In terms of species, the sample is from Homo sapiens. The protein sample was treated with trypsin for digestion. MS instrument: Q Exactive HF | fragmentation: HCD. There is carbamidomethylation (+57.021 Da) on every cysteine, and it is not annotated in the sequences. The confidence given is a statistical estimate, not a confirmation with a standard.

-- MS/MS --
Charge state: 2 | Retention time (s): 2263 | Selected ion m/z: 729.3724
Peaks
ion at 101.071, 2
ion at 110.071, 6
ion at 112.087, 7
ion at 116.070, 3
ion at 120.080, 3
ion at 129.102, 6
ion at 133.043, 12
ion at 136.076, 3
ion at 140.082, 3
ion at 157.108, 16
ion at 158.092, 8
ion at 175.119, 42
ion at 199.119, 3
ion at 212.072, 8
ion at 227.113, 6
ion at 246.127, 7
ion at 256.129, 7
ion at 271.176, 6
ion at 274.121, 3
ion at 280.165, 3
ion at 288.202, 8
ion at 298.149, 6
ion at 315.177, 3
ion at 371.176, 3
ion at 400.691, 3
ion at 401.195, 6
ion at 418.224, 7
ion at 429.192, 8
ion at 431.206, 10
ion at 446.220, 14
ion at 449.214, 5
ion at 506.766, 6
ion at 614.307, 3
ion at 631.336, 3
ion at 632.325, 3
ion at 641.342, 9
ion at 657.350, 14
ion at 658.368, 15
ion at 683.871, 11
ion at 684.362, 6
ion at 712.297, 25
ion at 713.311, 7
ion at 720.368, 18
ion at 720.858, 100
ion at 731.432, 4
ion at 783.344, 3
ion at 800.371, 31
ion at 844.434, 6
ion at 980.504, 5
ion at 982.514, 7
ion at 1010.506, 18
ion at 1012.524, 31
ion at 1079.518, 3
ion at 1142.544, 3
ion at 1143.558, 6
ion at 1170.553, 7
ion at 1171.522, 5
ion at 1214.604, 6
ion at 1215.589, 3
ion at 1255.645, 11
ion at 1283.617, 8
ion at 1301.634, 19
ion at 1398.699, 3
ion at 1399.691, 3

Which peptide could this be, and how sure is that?
RSAMPADAPLCLR [0.99]

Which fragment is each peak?
m/z 112.09: imm R-NH3
m/z 133.04: imm C(cam)
m/z 157.11: y1-H2O
m/z 158.09: y1-NH3
m/z 175.12: y1
m/z 227.11: b2-NH3
m/z 246.13: int(LC-CO)
m/z 271.18: y2-NH3
m/z 274.12: int(LC)
m/z 288.20: y2
m/z 298.15: b3-NH3
m/z 315.18: b3
m/z 371.18: int(PLC)
m/z 400.69: b8++
m/z 418.22: a4
m/z 429.19: b4-NH3
m/z 431.21: y3-NH3
m/z 446.22: b4
m/z 449.21: b9++
m/z 506.77: y9++
m/z 614.31: b6
m/z 641.34: y5-NH3
m/z 658.37: y5
m/z 712.30: b7-NH3
m/z 720.37: p-H2O++
m/z 720.86: p-NH3++
m/z 783.34: b8-NH3
m/z 800.37: b8
m/z 844.43: y7
m/z 982.51: a10
m/z 1010.51: b10
m/z 1012.52: y9
m/z 1142.54: a11
m/z 1143.56: y10
m/z 1170.55: b11
m/z 1214.60: y11
m/z 1283.62: b12
m/z 1301.63: y12

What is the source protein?
Fibromodulin (FMOD, Q06828), residues 357 to 369.

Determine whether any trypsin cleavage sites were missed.
The number of missed sites is 1: after R1.

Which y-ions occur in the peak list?
y1, y2, y5, y7, y9, y10, y11 and y12.